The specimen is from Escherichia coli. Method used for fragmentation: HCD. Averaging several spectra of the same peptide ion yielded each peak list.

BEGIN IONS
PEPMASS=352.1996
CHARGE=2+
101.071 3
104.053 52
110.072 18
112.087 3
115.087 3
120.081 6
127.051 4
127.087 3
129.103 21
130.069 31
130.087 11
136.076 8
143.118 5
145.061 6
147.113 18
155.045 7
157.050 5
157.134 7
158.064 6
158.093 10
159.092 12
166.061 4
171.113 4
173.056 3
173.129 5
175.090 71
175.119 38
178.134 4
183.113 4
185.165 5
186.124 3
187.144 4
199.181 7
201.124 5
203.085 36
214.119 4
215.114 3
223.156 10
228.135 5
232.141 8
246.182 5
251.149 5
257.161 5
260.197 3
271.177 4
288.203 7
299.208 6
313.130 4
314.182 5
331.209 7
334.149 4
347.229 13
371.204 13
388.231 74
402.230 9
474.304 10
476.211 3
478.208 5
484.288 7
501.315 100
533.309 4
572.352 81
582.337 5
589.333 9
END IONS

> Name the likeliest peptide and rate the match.
MALGGVR
Assignment confidence: very high, 99%

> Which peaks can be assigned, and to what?
Imm-M (104.053) | Imm-R-NH3 (112.087) | int. LG-CO (143.118) | y1-NH3 (158.093) | int. LG (171.113) | a2 (175.090) | y1 (175.119) | b2 (203.085) | int. GGV (214.119) | int. LGG (228.135) | y2-NH3 (257.161) | y3-NH3 (314.182) | y3 (331.209) | y4-NH3 (371.204) | y4 (388.231) | y5-NH3 (484.288) | y5 (501.315) | y6 (572.352)

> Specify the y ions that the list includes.
y1, y3, y4, y5 and y6.

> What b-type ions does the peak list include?
b2.

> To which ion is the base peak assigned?
m/z 501.315 is due to y5, that is, the last 5 residues (LGGVR), charge 1+.

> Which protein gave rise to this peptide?
Lon protease (lon, P0A9M0), residues 380 to 386.